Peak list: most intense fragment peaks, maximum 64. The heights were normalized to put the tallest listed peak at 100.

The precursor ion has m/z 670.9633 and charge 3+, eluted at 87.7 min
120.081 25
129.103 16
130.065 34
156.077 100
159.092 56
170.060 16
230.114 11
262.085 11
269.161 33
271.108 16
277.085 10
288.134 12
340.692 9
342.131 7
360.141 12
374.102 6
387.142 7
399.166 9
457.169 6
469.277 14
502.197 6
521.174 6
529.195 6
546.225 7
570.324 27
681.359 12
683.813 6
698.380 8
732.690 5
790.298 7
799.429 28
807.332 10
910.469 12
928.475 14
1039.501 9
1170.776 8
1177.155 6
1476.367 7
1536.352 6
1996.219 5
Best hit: WTEEFNM[+15.9949]EETQTSLLH
Posterior probability: 99%
Molecular formula: C87H127N21O32S | Calculated monoisotopic mass: 2009.8677 Da | Error: +0.2 ppm | Share of listed intensity explained: 72% | Protein match: DNA mismatch repair protein Msh3 (MSH3, P20585)
Peak annotations: 120.081 immonium F | 156.077 y1 | 159.092 immonium W | 230.114 int. TQ | 262.085 int. NM[+15.9949] | 269.161 y2 | 277.085 int. M[+15.9949]E | 288.134 b2 | 340.692 y6-H2O²⁺ | 342.131 int. TEE-H2O | 360.141 int. TEE | 399.166 b3-H2O | 469.277 y4 | 570.324 y5 | 681.359 y6-NH3 | 698.380 y6 | 790.298 b6-NH3 | 799.429 y7 | 807.332 b6 | 910.469 y8-H2O | 928.475 y8 | 1039.501 y9-H2O

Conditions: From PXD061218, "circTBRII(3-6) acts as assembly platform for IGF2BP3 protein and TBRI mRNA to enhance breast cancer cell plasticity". Origin (species): Homo sapiens. Recorded for this sample: strain: MDA-MB-231; material: cell lysate; extract: RNA pull-down with biotinylated antisense probe, on-bead tryptic digest. The protease used was trypsin. Spectra were acquired by HCD fragmentation; the instrument was Orbitrap Exploris 480.